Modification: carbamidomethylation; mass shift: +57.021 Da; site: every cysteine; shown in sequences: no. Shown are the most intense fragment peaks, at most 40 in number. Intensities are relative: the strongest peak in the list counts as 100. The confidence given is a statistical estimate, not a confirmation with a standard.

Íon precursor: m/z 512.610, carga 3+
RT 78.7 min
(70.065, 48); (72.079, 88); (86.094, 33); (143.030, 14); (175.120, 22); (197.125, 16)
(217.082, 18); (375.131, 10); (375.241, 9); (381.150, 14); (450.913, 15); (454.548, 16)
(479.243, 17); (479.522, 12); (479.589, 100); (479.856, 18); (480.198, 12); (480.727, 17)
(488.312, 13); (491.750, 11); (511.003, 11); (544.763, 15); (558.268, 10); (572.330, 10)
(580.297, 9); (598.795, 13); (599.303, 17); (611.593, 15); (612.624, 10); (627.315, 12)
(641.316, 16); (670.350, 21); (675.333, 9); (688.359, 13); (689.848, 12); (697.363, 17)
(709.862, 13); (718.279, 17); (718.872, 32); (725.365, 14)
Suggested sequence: VPTVNVSVVDLTVR plus a calcium ion in place of two protons (+37.947 Da), site not determined [0.25]
Precursor neutral mass: 1534.808 Da
Peak annotations: 70.065 [P immonium] | 72.079 [V immonium] | 86.094 [L/I immonium] | 175.120 [y1] | 197.125 [b2] | 375.241 [y3] | 479.589 [y13(3+)] | 488.312 [y4] | 670.350 [y12(2+)] | 709.862 [y13-H2O(2+)] | 718.872 [y13(2+)]

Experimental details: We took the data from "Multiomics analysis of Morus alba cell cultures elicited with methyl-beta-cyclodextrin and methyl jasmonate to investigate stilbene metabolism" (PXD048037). The sample originates from Morus alba. Experimental condition: material: suspension culture cells; extract: total protein, phenol extraction, tryptic digest. Proteins were cut into peptides with trypsin. The fragmentation method was CID, and the measurements were made on 6550 iFunnel Q-TOF LC/MS.